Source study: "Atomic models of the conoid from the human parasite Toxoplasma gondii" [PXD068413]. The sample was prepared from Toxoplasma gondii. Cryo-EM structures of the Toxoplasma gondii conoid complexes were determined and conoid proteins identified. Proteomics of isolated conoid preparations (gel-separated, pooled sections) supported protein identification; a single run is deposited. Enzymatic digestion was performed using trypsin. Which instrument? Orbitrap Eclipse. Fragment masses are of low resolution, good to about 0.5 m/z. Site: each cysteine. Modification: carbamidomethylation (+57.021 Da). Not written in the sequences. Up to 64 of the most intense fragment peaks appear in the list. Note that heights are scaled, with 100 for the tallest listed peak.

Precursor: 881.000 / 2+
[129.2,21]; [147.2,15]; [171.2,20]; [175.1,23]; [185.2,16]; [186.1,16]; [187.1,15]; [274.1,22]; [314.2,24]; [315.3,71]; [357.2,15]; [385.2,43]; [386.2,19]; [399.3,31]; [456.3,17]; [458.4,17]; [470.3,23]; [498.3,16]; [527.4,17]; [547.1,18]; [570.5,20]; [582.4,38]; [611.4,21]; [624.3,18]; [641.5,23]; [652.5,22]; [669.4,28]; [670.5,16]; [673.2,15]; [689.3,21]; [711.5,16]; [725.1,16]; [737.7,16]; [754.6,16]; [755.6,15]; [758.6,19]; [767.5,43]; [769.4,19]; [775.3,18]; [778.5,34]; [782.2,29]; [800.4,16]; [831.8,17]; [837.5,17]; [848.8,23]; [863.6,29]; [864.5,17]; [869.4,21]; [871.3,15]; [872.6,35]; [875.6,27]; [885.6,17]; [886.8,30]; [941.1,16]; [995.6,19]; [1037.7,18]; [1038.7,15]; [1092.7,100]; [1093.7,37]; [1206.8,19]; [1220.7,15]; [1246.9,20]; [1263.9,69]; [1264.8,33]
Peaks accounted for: 129.2 (y1-H2O), 147.2 (y1), 171.2 (a2), 314.2 (b3), 315.3 (y3), 357.2 (a4), 385.2 (b4), 470.3 (a5), 498.3 (b5), 527.4 (a6), 547.1 (y11 2+), 582.4 (y6), 669.4 (b7), 767.5 (y8), 782.2 (y16 2+), 995.6 (y10), 1092.7 (y11), 1093.7 (y11 iso1), 1206.8 (y12), 1263.9 (y13), 1264.8 (y13 iso1)
Interpretation: VVDALGNPIDGKGPIPAK
Conf.: 99%
Modified residues: none
Theoretical neutral mass: 1759.9832 Da
Intensity explained: 45%
Protein match: ATP synthase subunit alpha (TGME49_204400, S8F8X7)
Species: Toxoplasma gondii